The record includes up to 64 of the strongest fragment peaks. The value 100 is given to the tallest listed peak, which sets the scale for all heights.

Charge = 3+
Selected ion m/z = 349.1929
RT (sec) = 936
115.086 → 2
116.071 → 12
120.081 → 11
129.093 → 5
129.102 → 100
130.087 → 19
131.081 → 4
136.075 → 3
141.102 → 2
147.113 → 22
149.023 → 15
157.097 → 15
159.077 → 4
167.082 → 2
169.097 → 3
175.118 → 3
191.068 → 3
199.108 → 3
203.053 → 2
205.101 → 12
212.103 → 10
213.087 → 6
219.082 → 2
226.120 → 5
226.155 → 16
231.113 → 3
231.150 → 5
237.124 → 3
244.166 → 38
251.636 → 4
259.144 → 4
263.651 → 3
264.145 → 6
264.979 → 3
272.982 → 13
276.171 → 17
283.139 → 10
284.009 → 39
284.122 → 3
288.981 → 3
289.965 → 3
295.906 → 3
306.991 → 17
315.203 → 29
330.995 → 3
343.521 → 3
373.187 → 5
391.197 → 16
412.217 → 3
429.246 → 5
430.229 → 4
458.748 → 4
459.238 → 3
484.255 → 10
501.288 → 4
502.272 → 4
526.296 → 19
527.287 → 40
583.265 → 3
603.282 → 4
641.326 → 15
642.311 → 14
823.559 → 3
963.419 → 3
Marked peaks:
ion	m/z
immonium F	120.081
y1-H2O	129.102
y1-NH3	130.087
y1	147.113
y2-H2O	226.155
y2	244.166
b4-NH3^2	251.636
b2-NH3	259.144
y5^2	264.145
b2	276.171
int PN[Deamidated]A	284.122
y3	315.203
prec-NH3^3	343.521
int FKD	391.197
y4-H2O	412.217
y4	430.229
y8^2	459.238
y5	527.287
y6	642.311
Plausible peptides:
#1 KFKDPN[Deamidated]APK - confident
Mods: deamidation on N6
Theoretical neutral mass: 1044.5604 Da
Share of listed intensity explained: 54%
Bond coverage: 8 of 8
Measured neutral mass: 1044.557 Da

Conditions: Sampled organism(s): Homo sapiens. The peptides result from digestion with trypsin. Fragmentation mode: HCD.